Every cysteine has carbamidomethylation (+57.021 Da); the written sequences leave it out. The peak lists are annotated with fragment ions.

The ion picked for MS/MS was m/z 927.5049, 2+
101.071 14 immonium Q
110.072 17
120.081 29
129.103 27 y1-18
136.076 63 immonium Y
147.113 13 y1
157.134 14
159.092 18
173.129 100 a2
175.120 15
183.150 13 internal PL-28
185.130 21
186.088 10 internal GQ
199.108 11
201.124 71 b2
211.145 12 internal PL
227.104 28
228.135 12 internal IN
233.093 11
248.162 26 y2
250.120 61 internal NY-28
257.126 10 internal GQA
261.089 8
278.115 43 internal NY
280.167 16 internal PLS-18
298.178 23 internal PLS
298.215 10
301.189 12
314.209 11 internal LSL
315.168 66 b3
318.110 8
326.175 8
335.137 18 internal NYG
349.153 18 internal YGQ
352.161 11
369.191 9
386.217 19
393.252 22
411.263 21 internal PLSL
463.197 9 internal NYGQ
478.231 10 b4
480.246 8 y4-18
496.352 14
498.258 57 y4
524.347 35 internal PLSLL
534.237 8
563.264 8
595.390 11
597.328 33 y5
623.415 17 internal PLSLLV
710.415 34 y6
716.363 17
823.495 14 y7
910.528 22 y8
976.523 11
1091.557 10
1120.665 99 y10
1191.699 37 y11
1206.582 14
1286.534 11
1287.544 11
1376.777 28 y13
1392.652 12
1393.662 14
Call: SINYGQAPLSLLVSYTK - 0.99
Monoisotopic mass: 1852.9935 Da; Precursor mass error: +1.0 ppm; Share of listed intensity explained: 72%; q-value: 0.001; Peptide ends: one end was not made by the enzyme; Residues whose order the peaks leave open: S1-I2, G5-Q6, P8-L9, S14-Y15

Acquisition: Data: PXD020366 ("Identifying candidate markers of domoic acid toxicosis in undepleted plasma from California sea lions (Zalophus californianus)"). The material is from Zalophus californianus. Recorded for this sample: material: plasma, undepleted. The digestion used trypsin. Mass spectrometer: Orbitrap Fusion Lumos.